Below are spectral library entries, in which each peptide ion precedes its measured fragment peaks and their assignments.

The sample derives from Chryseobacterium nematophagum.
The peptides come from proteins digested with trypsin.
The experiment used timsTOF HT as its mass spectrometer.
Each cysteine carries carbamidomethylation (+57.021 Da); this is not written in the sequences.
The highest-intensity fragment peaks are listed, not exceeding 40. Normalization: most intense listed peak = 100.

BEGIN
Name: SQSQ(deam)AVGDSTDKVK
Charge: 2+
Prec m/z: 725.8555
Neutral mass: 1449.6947
1451.737/18
1451.716/100
1405.667/18
1397.658/20
1345.659/11 y13-H2O
1304.589/12 b13
1235.608/44 y12
1235.576/6
1148.591/10
1148.577/16 y11
1089.509/6
1019.543/57 y10
948.514/7
948.498/54 y9
873.432/5
850.451/23
849.431/69 y8
849.424/46
831.417/15 y8-H2O
792.407/17 y7
716.849/15 p-H2O 2+
699.333/9
677.383/24 y6
618.812/15
609.297/9 y12-H2O 2+
604.256/7
602.288/7
602.278/14 b6
585.264/6
584.277/5
584.255/5
574.282/6 a6
503.213/32 b5
485.199/16 b5-H2O
475.176/4
432.207/8 int STDK
432.164/4
415.146/5 b4-NH3
414.160/9 b4-H2O
374.275/5 y3
END
Reliability: secure, 99%

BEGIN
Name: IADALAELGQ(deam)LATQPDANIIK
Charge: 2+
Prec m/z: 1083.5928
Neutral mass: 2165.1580
2166.172/54 p
2148.156/20
1611.877/11 y15
1482.822/11 y14
1369.732/69 y13
1183.667/39 y11
1167.627/12 b12
1096.587/17 b11
1070.590/74 y10
1059.545/18
1054.552/11
999.553/37
999.542/28 y9
983.506/46 b10
912.471/16
898.502/21 y8
898.496/30 y17 2+
882.478/14
881.486/12 y8-NH3
854.460/31 b9
804.428/16
797.450/23
797.434/64 b8
771.433/41
770.443/96 y7
741.381/25
726.414/13
684.357/100 b7
639.338/17
613.320/37
571.269/39
558.366/11 y5
555.315/34 b6
521.274/20
500.234/23
487.322/27 y4
484.275/25 b5
442.234/15
442.224/11
371.194/26 b4
END
Reliability: secure, 99%